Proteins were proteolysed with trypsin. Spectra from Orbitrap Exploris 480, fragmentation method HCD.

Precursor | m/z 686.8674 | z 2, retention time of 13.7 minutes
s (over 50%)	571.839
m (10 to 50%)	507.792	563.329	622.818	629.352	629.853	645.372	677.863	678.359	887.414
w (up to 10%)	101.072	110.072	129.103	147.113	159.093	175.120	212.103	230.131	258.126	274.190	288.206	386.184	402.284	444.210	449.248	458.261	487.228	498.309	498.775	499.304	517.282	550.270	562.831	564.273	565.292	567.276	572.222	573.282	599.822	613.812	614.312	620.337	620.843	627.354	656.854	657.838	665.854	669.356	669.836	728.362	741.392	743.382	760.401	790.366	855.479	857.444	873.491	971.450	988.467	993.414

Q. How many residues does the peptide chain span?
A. The peptide has 11 residues.

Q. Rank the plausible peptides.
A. DDIRIDQDRVK
Estimated probability: 99%

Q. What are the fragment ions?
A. immonium Q = 101.072 | y1-H2O = 129.103 | y1 = 147.113 | y3 = 402.284 | int DIRI = 498.309 | y4-H2O = 499.304 | y9-H2O²⁺ = 562.831 | y9-NH3²⁺ = 563.329 | b9²⁺ = 564.273 | y9²⁺ = 571.839 | b10²⁺ = 613.812 | y10-NH3²⁺ = 620.843 | y5-H2O = 627.354 | y10²⁺ = 629.352 | y10²⁺ M+1 = 629.853 | y5 = 645.372 | parent-H2O²⁺ = 677.863 | parent-NH3²⁺ = 678.359 | b6 = 728.362 | y6 = 760.401 | y7-H2O = 855.479 | y7 = 873.491 | b8 = 971.450
Another precursor seems to contribute: WAQTPPDEKTNS, 2+, precursor 687.32. Ions: b2 = 258.126 | b3 = 386.184 | y7 = 790.366 | y8 = 887.414 | y9 = 988.467